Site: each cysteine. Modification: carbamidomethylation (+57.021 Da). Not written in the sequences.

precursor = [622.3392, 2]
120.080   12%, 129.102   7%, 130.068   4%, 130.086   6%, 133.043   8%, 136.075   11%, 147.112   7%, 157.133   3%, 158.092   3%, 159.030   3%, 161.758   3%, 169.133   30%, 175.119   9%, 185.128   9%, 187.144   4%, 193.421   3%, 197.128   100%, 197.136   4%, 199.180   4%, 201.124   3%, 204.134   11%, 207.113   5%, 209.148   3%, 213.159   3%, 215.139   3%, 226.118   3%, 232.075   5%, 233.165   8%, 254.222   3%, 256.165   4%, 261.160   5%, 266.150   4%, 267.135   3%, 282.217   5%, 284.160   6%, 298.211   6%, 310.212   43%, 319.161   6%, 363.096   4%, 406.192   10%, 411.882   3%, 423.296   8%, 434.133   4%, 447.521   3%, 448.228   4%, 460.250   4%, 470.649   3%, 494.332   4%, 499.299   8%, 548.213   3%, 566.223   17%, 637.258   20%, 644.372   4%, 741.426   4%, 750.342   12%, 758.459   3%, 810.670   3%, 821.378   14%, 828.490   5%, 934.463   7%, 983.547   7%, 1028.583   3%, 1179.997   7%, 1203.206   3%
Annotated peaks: {"y1-H2O+": 129.102, "y1-NH3+": 130.086, "imm C(cam)": 133.043, "y1+": 147.112, "int LA-CO": 157.133, "a2+": 169.133, "int LA": 185.128, "b2+": 197.128, "y2+": 204.134, "int AC": 232.075, "int ALA": 256.165, "a3+": 282.217, "int LLA": 298.211, "b3+": 310.212, "y3+": 319.161, "int CSD": 363.096, "y4+": 406.192, "b4+": 423.296, "int ACSD": 434.133, "b5+": 494.332, "y5-H2O+": 548.213, "y5+": 566.223, "y6+": 637.258, "y7+": 750.342, "y8+": 821.378, "y9+": 934.463}
What it could be: {"[+26.0157]-LGLLALACSDGK": "probable, 90%"}
Modifications: an acetaldehyde adduct on the N-terminus
Calculated mass: 1242.6642 Da
Matched intensity: 68%
Bonds covered: 10 of 11
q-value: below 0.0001
Source protein: General transcription factor 3C polypeptide 2 (GTF3C2, Q8WUA4)
Position in protein: 496-507
Organism: Homo sapiens

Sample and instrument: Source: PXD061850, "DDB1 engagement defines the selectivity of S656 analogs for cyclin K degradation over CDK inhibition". Material from Homo sapiens was analysed. The sample: strain: OCI-AML5; material: cells. The protease used was trypsin. Spectra were recorded on Q Exactive HF using HCD fragmentation.